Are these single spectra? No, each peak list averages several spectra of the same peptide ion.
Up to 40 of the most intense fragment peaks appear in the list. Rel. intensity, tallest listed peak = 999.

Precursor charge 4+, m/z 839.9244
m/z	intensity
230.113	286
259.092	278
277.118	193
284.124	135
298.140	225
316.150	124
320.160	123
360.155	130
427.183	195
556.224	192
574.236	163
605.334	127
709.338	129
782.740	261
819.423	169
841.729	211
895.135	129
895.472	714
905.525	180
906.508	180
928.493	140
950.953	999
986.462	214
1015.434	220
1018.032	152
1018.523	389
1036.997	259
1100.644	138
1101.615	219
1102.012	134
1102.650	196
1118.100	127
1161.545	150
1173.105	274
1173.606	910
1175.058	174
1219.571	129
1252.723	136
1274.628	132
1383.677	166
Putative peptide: ESVEEVPLQPVNPHSAN(deam)RPQVVSDAAPDFVK
Confidence: weak, 45%
Other candidates: ESVEEVPLQPVN(deam)PHSANRPQVVSDAAPDFVK (very weak, 15%)
Fragment matches for the first candidate: 284.124 internal-APD, 298.140 b3-H2O, 316.150 b3, 360.155 internal-PDF, 427.183 b4-H2O, 556.224 b5-H2O, 574.236 b5, 605.334 y5, 782.740 y22+++, 895.472 y25+++, 928.493 y26+++, 1018.523 y19++, 1173.606 y22++

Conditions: The sample was sourced from Escherichia coli. Peptides were fragmented with HCD.